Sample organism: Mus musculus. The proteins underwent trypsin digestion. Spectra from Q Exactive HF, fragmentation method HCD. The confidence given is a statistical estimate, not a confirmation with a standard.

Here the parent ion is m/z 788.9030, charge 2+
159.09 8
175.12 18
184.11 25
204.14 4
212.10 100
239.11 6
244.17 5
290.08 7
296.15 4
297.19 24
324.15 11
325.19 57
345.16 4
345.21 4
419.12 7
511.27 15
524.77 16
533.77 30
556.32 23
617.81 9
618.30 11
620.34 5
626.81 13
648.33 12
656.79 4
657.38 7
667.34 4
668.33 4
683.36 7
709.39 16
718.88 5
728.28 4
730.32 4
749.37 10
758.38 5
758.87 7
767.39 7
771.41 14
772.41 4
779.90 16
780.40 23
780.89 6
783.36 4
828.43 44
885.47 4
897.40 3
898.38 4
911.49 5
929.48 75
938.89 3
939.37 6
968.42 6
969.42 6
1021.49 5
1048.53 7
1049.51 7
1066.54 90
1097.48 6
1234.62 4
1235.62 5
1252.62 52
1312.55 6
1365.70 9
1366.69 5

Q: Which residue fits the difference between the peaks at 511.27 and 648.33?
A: The separation is 137.06, consistent with histidine (H) at residue mass 137.06.

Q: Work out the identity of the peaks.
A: 175.12 [y1 +R] | 556.32 [y5] | 657.38 [y6 +T] | 771.41 [y7 +N] | 828.43 [y8 +G] | 929.48 [y9 +T] | 1066.54 [y10 +H] | 533.77 [y10(2+)] | 1252.62 [y11 +W] | 626.81 [y11(2+)] | 1365.70 [y12 +L] | 683.36 [y12(2+)] | 718.88 [y13(2+) +A] | 212.10 [b2 +[Delta:H(2)C(2)]-NA] | 325.19 [b3 +L] | 511.27 [b4 +W] | 648.33 [b5 +H] | 749.37 [b6 +T] | 1021.49 [b9 +GNT] | 1048.53 [y10-H2O] | 1049.51 [y10-NH3] | 524.77 [y10-H2O(2+)] | 1234.62 [y11-H2O] | 617.81 [y11-H2O(2+)] | 618.30 [y11-NH3(2+)] | 184.11 [a2] | 297.19 [a3] | 779.90 [precursor-H2O(2+)] | 239.11 [HT internal] | 296.15 [WH-CO internal] | 324.15 [WH internal] | 159.09 [imm(W)] | 780.40 [precursor-H2O(2+) 13C] | 1235.62 [y11-H2O 13C]

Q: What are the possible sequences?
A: [Delta:H(2)C(2)]-NALWHTGNTPGQVR - 90%

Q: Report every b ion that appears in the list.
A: b2, b3, b4, b5, b6 and b9.

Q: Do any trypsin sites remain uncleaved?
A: No missed cleavages.